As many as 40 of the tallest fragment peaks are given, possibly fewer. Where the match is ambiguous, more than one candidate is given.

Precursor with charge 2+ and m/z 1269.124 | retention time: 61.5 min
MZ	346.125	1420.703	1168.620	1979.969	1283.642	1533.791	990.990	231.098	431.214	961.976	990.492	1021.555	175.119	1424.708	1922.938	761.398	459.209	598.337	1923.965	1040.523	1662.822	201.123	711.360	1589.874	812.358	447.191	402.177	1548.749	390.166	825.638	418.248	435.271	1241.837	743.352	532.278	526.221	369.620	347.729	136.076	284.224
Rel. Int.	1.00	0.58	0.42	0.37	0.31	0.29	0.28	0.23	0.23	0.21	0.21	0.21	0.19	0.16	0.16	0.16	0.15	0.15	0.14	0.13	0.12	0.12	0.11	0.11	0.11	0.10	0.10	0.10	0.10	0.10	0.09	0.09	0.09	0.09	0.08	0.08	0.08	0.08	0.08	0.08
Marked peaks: 175.119: y1, 435.271: y3, 598.337: y4, 761.398: y5, 1021.555: y7, 1168.620: y8, 1283.642: y9, 1420.703: y10, 1533.791: y11, 1662.822: y12, 1922.938: y14, 961.976: y14²⁺, 1979.969: y15, 990.492: y15²⁺, 231.098: b2, 346.125: b3, 459.209: b4, 418.248: y3-NH3, 431.214: a4, 390.166: internal PYE, 447.191: internal GPYE, 136.076: immonium Y, 990.990: y15²⁺ M+1
Suggested sequence: TEDIVGPYELHDFFLYYFLR (secure, 99%)
Modifications: none | Elemental formula: C124H169N25O33 | Calculated monoisotopic mass: 2536.2315 Da | Share of listed intensity explained: 76% | Precursor neutral mass: 2536.233 Da | Residues the ladder does not order: T1-E2, P7-Y8, F14-L15, F18-L19

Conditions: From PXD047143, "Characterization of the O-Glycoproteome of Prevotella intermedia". Organism: Prevotella intermedia ATCC 25611 = DSM 20706. Digestion of the proteins employed trypsin. Spectrometer: Orbitrap Fusion Lumos.